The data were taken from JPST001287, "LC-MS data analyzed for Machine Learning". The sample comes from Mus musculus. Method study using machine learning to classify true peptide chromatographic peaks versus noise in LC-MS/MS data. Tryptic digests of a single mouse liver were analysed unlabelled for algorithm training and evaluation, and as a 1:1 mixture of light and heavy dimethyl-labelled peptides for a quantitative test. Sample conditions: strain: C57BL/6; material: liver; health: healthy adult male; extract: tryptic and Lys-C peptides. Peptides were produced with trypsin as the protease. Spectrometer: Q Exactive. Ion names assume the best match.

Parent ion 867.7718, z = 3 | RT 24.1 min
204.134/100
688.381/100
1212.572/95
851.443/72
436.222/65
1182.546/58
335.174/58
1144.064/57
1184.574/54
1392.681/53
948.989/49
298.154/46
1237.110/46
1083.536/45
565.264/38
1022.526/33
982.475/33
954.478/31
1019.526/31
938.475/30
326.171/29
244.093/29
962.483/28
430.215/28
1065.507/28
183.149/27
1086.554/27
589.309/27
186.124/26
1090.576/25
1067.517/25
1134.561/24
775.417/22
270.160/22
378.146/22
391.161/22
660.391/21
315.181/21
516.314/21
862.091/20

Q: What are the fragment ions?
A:
- y2-H2O, 186.124
- y2, 204.134
- DQ internal, 244.093
- b2-NH3, 298.154
- b2, 315.181
- y3, 335.174
- DQF internal, 391.161
- y4, 436.222
- y5, 565.264
- precursor-NH3+++, 862.091
- y17++, 948.989
- b16++, 962.483
- y18++, 1022.526
- b18++, 1083.536
- y19++, 1086.554
- y10, 1090.576
- y20++, 1144.064
- y21++, 1237.110

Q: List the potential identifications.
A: KWDQFYSETLGRPTTLIETMGK
Chance of being right: 0.99
Alternative assignments: none close
Probable second peptide in the scan: RGFEVVYMTEPIDEYC(+57.02)VQQLK [z=3] - y4 516.314, b5 589.309, b6 688.381, y6 775.417, b7 851.443, y7 938.475, b8 982.475, y8 1067.517, y9 1182.546, b10 1212.572, y11 1392.681